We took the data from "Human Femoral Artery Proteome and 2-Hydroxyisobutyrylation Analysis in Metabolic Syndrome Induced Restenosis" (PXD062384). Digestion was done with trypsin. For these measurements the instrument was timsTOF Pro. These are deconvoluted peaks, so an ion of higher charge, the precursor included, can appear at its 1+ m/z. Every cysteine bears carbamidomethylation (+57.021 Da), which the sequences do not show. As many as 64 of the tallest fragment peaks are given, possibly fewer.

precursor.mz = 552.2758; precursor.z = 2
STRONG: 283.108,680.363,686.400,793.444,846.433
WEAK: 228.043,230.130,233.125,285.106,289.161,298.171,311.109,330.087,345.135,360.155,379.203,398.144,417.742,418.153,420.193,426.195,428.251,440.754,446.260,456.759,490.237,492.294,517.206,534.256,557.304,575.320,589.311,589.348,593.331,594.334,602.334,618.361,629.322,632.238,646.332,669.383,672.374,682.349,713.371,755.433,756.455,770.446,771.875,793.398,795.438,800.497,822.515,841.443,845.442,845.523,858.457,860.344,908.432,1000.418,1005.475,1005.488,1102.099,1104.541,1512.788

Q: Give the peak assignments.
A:
- 492.29: y(4)
- 589.35: y(5)
- 686.40: y(6)
- 846.43: y(7)
- 418.15: b(3)
- 230.13: a(2)

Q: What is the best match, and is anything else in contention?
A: AWCPPGFIR
Conf.: confident

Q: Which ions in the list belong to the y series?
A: y4, y5, y6 and y7.

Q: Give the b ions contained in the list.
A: b3.